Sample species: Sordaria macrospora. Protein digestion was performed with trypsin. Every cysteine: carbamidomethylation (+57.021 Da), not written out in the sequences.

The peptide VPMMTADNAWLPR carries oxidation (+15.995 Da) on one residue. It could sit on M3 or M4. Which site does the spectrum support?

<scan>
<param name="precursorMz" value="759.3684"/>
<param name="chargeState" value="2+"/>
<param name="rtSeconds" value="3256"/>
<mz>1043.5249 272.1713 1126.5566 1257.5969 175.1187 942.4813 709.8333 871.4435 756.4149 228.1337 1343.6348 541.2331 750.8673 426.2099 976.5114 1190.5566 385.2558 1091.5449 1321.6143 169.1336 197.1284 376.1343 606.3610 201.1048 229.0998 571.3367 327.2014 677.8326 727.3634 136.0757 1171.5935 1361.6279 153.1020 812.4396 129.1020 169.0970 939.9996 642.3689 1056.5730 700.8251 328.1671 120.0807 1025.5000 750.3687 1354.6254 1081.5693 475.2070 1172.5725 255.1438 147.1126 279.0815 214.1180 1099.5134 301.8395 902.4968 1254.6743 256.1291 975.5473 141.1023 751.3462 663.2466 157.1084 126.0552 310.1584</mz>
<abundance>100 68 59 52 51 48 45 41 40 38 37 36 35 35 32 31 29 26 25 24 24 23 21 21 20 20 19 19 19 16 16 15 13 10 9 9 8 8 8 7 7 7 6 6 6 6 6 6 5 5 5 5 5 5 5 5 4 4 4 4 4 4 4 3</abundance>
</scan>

The position is M4, as in VPMM[Oxidation]TADNAWLPR. The evidence from b3 at 328.1671 and y10 at 1190.5566 fits M4 and not M3.

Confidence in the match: almost certain, 99%
Matched peaks: 175.1187 (y1), 272.1713 (y2), 385.2558 (y3), 571.3367 (y4), 642.3689 (y5), 756.4149 (y6), 871.4435 (y7), 942.4813 (y8), 1043.5249 (y9), 1190.5566 (y10), 1321.6143 (y11), 709.8333 (y12^2), 197.1284 (b2), 328.1671 (b3), 475.2070 (b4), 157.1084 (y1-H2O), 255.1438 (y2-NH3), 1025.5000 (y9-H2O), 1126.5566 (y10-CH4SO), 1257.5969 (y11-CH4SO), 677.8326 (y12-CH4SO^2), 700.8251 (y12-H2O^2), 310.1584 (b3-H2O), 169.1336 (a2), 727.3634 (prec-CH4SO^2), 750.3687 (prec-H2O^2), 201.1048 (internal-PM-CO), 229.0998 (internal-PM), 279.0815 (internal-MM[Oxidation]), 376.1343 (internal-PMM[Oxidation]), 663.2466 (internal-PMM[Oxidation]TAD)